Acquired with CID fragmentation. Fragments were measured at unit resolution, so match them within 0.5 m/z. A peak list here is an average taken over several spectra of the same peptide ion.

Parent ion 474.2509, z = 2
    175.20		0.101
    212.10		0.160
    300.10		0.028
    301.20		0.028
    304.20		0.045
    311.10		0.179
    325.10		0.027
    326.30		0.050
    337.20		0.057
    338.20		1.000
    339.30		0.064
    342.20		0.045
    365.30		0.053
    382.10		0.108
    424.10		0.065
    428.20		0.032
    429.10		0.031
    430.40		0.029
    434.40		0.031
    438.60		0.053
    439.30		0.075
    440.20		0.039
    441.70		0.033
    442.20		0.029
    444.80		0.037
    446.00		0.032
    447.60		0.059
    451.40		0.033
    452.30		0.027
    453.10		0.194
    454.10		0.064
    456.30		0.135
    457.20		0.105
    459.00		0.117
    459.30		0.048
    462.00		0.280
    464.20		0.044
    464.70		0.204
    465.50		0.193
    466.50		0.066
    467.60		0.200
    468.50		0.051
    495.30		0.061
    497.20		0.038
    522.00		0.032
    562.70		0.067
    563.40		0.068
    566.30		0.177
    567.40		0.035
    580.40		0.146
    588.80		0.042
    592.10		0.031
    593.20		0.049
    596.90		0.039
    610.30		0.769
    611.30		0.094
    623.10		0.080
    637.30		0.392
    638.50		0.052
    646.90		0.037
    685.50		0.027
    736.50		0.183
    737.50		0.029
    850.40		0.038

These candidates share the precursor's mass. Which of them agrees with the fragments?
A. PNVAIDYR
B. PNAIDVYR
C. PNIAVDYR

A, which is PNVAIDYR.

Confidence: high
Peak annotations: 175.20: y1 | 338.20: y2 | 453.10: y3 | 566.30: y4 | 637.30: y5 | 736.50: y6 | 850.40: y7 | 212.10: b2 | 311.10: b3 | 382.10: b4 | 495.30: b5 | 610.30: b6 | 593.20: b6-NH3 | 454.10: y3 isotope | 567.40: y4 isotope | 611.30: b6 isotope | 737.50: y6 isotope